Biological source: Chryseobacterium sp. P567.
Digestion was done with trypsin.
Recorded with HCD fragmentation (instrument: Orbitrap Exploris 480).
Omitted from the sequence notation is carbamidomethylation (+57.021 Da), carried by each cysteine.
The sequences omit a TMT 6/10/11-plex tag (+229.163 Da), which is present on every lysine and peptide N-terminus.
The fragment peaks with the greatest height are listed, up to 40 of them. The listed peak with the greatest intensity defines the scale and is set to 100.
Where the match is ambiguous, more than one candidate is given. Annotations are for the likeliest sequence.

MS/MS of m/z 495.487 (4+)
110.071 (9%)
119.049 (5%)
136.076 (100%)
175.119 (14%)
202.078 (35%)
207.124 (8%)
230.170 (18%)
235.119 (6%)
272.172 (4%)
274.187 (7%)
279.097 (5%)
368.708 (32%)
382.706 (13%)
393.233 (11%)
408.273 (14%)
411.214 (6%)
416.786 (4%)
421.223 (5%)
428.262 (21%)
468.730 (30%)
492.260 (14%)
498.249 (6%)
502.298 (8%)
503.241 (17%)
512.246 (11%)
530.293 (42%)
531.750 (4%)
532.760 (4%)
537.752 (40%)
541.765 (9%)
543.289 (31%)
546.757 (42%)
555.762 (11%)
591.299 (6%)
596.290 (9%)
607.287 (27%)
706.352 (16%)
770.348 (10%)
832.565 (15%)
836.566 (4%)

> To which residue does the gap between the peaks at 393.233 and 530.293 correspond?
The residue matching the gap of 137.060 is histidine (H), residue mass 137.059.

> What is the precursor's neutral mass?
First m/z − 1.00728, then × 4: 1977.919 Da.

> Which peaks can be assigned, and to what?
{"175.119": "y1 +R", "274.187": "y2 +V", "421.223": "y3 +M(ox)", "492.260": "y4 +A", "607.287": "y5 +D", "770.348": "y6 +Y", "393.233": "b1 +Y", "530.293": "b2 +H", "382.706": "b4 2+ +PH", "411.214": "b5 2+ +G", "468.730": "b6 2+ +D", "512.246": "b7 2+ +S", "555.762": "b8 2+ +S", "428.262": "y4-CH4SO", "543.289": "y5-CH4SO", "706.352": "y6-CH4SO", "503.241": "b7-H2O 2+", "546.757": "b8-H2O 2+", "596.290": "b9-H2O 2+", "502.298": "a2", "207.124": "internal HP-CO", "235.119": "internal HP", "279.097": "internal YD", "110.071": "Imm-H", "136.076": "Imm-Y", "230.170": "tag ion"}

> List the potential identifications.
- YHPHGDSSVYDAM(ox)VR (0.99)

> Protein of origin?
DNA gyrase subunit A (gyrA, A0AAD0YRM2, Chryseobacterium indologenes), residues 77 to 91 (other genes whose proteins hold it: 1).

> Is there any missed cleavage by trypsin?
The peptide contains none.

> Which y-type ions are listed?
y1, y2, y3, y4, y5 and y6.